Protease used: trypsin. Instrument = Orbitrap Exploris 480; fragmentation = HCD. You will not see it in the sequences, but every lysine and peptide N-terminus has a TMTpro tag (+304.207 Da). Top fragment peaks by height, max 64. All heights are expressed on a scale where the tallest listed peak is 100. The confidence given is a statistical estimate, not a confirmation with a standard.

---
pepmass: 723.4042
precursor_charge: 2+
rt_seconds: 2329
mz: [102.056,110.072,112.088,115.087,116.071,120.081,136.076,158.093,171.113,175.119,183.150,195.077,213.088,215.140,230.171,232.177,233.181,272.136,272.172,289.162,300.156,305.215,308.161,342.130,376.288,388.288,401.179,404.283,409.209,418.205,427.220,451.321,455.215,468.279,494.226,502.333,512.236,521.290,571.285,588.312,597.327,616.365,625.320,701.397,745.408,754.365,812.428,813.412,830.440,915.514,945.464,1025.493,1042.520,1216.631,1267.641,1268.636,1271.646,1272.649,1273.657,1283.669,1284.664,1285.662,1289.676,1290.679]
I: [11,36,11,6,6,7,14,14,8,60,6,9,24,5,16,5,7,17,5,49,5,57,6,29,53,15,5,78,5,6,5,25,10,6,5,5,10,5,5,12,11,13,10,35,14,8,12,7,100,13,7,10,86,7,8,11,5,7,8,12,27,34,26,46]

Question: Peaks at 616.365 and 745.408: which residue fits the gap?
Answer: The separation is 129.043, consistent with glutamate (E) at residue mass 129.043.

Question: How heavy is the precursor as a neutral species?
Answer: 1444.794 Da, found by subtracting 1.00728 from the m/z and multiplying the difference by 2.

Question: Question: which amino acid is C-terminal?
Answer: Arginine (R).

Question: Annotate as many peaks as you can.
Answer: 175.119 -> y1 +R, 289.162 -> y2 +N, 418.205 -> y3 +E, 588.312 -> y5 +GL, 701.397 -> y6 +L, 830.440 -> y7 +E, 945.464 -> y8 +D, 1042.520 -> y9 +P, 404.283 -> b1 +V, 616.365 -> b3 +PD, 745.408 -> b4 +E, 915.514 -> b6 +LG, 158.093 -> y1-NH3, 272.136 -> y2-NH3, 401.179 -> y3-NH3, 571.285 -> y5-NH3, 812.428 -> y7-H2O, 813.412 -> y7-NH3, 1025.493 -> y9-NH3, 376.288 -> a1, 171.113 -> int LG, 213.088 -> int PD, 300.156 -> int ELG, 342.130 -> int PDE, 455.215 -> int PDEL, 512.236 -> int PDELG, 625.320 -> int PDELGL, 102.056 -> immonium E, 112.088 -> immonium R-NH3, 305.215 -> intact tag

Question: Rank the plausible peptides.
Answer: VPDELGLENR
Probability: 99%

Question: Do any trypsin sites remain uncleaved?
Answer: No site was missed.

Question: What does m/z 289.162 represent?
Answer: The signal at m/z 289.162 is annotated y2: the last 2 residues (NR), charge 1+.

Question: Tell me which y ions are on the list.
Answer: y1, y2, y3, y5, y6, y7, y8 and y9.